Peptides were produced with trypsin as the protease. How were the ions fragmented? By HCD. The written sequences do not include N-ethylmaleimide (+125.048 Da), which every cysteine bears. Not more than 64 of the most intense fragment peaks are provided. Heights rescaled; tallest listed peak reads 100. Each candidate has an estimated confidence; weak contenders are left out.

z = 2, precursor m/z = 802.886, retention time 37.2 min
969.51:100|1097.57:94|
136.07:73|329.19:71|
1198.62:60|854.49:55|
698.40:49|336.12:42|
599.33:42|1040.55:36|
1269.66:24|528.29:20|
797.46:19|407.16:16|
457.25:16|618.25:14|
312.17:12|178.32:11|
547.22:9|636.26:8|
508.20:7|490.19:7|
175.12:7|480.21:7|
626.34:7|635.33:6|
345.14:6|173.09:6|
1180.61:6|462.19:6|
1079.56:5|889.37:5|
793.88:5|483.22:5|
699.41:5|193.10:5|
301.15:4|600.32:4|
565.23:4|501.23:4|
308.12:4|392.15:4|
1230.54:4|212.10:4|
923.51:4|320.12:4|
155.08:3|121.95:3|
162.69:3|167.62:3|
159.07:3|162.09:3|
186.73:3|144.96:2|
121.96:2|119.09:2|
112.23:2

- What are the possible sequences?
  DGYATGAN[Deamidated]GVVAAQPGR (very high, 99%)

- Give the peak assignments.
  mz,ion
175.12,y1
329.19,y3
457.25,y4
528.29,y5
599.33,y6
698.40,y7
797.46,y8
854.49,y9
969.51,y10
1040.55,y11
1097.57,y12
1198.62,y13
1269.66,y14
635.33,y14++
336.12,b3
407.16,b4
508.20,b5
565.23,b6
636.26,b7
312.17,y3-NH3
1180.61,y13-H2O
490.19,b5-H2O
547.22,b6-H2O
618.25,b7-H2O
889.37,b10-H2O
308.12,a3
480.21,a5
793.88,prec-H2O++
155.08,internal PG
159.07,internal TG
173.09,internal AT
301.15,internal ATGA
345.14,internal TGAN[Deamidated]
136.07,imm Y